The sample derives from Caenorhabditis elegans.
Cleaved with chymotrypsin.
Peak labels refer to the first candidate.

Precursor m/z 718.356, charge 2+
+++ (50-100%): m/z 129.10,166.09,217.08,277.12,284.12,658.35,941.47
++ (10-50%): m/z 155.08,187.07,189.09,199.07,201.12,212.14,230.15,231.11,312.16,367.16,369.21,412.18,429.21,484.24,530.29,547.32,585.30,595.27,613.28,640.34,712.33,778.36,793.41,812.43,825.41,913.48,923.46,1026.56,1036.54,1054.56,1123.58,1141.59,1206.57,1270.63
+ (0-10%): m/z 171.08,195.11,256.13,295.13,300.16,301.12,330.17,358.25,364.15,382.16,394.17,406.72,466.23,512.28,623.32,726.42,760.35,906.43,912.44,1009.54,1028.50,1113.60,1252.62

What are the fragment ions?
166.09 y1 +F, 295.13 y2 +E, 382.16 y3 +S, 778.36 y7, 1206.57 y11, 230.15 b2 +TK, 358.25 b3 +K, 530.29 b5 +GD, 658.35 b6 +Q, 812.43 b8 +PG, 406.72 b8²⁺, 941.47 b9 +E, 1054.56 b10 +L, 1141.59 b11 +S, 1270.63 b12 +E, 277.12 y2-H2O, 364.15 y3-H2O, 760.35 y7-H2O, 595.27 y11-NH3²⁺, 212.14 b2-H2O, 512.28 b5-H2O, 640.34 b6-H2O, 923.46 b9-H2O, 1036.54 b10-H2O, 1123.58 b11-H2O, 1252.62 b12-H2O, 913.48 a9, 1026.56 a10, 155.08 PG internal, 187.07 GE internal, 189.09 SE-CO internal, 199.07 SE-H2O internal, 201.12 LS internal, 217.08 SE internal, 284.12 PGE internal, 300.16 GEL internal, 301.12 GDQ internal, 312.16 ELS-H2O internal, 330.17 ELS internal, 412.18 QPGE internal, 429.21 KGDQ internal, 484.24 PGELS internal, 613.28 PGELSE internal

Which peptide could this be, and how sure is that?
TKKGDQPGELSEF
Match probability: 99%

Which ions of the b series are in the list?
b2, b3, b5, b6, b8, b9, b10, b11 and b12.

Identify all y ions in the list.
y1, y2, y3, y7 and y11.

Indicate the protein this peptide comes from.
Complex I-B14.7 (nduf-11, Q17512), residues 90 to 102.

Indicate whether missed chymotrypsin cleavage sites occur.
1 found, after L10.